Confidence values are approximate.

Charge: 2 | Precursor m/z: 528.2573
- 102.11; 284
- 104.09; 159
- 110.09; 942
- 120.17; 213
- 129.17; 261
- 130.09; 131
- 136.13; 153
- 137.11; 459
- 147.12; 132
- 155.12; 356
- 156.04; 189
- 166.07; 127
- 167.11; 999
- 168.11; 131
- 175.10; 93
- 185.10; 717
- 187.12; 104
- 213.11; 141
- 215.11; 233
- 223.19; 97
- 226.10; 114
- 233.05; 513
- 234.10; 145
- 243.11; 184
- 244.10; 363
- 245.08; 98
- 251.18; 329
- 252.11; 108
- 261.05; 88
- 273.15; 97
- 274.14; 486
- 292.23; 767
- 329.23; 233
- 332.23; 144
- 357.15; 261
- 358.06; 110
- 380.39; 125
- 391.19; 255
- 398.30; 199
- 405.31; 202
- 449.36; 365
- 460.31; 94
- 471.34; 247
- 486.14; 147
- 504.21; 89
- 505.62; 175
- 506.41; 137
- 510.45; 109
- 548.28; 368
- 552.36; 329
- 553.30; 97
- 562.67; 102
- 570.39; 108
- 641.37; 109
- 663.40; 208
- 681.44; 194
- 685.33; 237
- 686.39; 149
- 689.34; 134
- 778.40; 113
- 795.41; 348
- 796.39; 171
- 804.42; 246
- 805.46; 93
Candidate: EMNEFIHK[Label:13C(6)15N(2)]
Assignment confidence: 0.99
Chemical formula: C40[13C]6H70N10[15N]2O14S
Calculated mass: 1054.4997 Da
Backbone bonds with an ion: 6 of 7
Species: Homo sapiens
Residues whose order the peaks leave open: E1-M2
Fragment ions: 102.11 [a(1)] | 104.09 [imm(M)] | 110.09 [imm(H)] | 120.17 [imm(F)] | 137.11 [y(1)-H2O] | 155.12 [y(1)] | 233.05 [a(2)] | 243.11 [b(2)-H2O] | 261.05 [b(2)] | 274.14 [y(2)-H2O] | 292.23 [y(2)] | 357.15 [b(3)-H2O] | 398.30 [y(6)^2] | 405.31 [y(3)] | 486.14 [b(4)-H2O] | 504.21 [b(4)] | 552.36 [y(4)] | 553.30 [y(4) isotope] | 663.40 [y(5)-H2O] | 681.44 [y(5)] | 795.41 [y(6)] | 796.39 [y(6) isotope]

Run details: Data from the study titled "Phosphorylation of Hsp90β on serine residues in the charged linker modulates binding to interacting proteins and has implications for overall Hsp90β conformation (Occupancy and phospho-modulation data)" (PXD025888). In terms of species, the sample is from Homo sapiens. Spectrometer: Orbitrap Fusion. Low-resolution MS/MS; allow 0.5 m/z on fragment masses.